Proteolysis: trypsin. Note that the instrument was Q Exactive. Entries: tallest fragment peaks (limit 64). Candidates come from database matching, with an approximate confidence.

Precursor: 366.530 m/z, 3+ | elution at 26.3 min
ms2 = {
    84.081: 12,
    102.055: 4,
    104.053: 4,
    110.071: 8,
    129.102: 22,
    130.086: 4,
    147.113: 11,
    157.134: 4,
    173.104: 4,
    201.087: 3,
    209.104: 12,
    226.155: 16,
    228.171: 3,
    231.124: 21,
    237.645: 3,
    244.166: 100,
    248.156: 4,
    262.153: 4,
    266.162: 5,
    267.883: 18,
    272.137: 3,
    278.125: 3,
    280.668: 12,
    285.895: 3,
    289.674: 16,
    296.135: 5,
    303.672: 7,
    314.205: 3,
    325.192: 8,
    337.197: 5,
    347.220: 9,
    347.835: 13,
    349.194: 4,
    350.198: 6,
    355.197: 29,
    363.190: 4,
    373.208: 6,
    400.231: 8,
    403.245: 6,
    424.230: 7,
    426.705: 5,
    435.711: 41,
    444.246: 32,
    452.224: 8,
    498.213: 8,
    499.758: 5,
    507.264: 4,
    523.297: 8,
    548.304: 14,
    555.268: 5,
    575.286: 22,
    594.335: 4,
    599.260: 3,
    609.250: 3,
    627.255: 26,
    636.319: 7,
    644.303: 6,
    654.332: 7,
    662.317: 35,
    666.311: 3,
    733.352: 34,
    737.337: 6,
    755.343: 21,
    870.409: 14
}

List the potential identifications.
  VKHASMAEPK [0.99]

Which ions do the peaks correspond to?
84.081 [Imm-K-17], 102.055 [Imm-E], 104.053 [Imm-M], 110.071 [Imm-H], 129.102 [y1-18], 130.086 [y1-17], 147.113 [y1], 201.087 [internal AE], 209.104 [internal HA], 226.155 [y2-18], 228.171 [b2], 244.166 [y2], 262.153 [b5^2], 266.162 [internal KH], 278.125 [internal HAS-18], 296.135 [internal HAS], 337.197 [internal KHA], 347.220 [b3-18], 355.197 [y3-18], 363.190 [b7^2], 373.208 [y3], 424.230 [internal KHAS], 426.705 [y8-18^2], 435.711 [y8^2], 444.246 [y4], 499.758 [y9^2], 523.297 [b5], 575.286 [y5], 644.303 [y6-18], 654.332 [b6], 662.317 [y6], 733.352 [y7], 870.409 [y8]

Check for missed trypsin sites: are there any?
The peptide has 1, after K2.

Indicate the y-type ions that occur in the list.
y1, y2, y3, y4, y5, y6, y7, y8 and y9.

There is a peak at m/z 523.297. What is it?
m/z 523.297 is assigned as b5, that is, the first 5 residues (VKHAS), charge 1+.

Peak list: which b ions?
b2, b5, b6 and b7.